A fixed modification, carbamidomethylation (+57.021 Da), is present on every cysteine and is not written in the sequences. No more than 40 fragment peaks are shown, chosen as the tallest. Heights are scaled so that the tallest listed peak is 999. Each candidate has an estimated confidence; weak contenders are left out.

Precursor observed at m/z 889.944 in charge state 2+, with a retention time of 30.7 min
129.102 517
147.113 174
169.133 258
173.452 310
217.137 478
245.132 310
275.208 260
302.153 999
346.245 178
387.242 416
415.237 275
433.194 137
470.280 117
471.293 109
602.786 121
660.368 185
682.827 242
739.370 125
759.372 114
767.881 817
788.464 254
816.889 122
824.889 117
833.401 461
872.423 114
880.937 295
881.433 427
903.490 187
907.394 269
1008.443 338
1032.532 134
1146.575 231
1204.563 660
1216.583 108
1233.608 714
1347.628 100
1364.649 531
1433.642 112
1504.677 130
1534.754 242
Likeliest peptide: IMGLMSNEDKANEAKK 99%
Modifications: none
Molecular formula: C73H127N21O26S2
Calculated monoisotopic mass: 1777.8703 Da
Share of listed intensity explained: 80%
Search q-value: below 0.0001
From protein: Chaperone protein DnaK (dnaK, A0AA86AMD5)
Ions assigned:
129.102 y1-18
147.113 y1
217.137 a2
245.132 b2
275.208 y2
302.153 b3
346.245 y3
387.242 a4
415.237 b4
433.194 internal MGLM
660.368 y6
682.827 y12(2+)
739.370 y13(2+)
759.372 y14-17(2+)
767.881 y14(2+)
788.464 y7
816.889 b15(2+)
824.889 y15-17(2+)
833.401 y15(2+)
880.937 precursor-18(2+)
881.433 precursor-17(2+)
903.490 y8
1032.532 y9
1146.575 y10
1216.583 y11-17
1233.608 y11
1347.628 y12-17
1364.649 y12
1433.642 b13
1504.677 b14
1534.754 y14

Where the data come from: Organisms in this study: Sulfurospirillum multivorans and Sulfurospirillum cavolei NBRC 109482. Sample conditions: material: cells; extract: crude extract, short SDS gel cleanup. The sample was digested using trypsin. These are HCD spectra acquired on Orbitrap Fusion.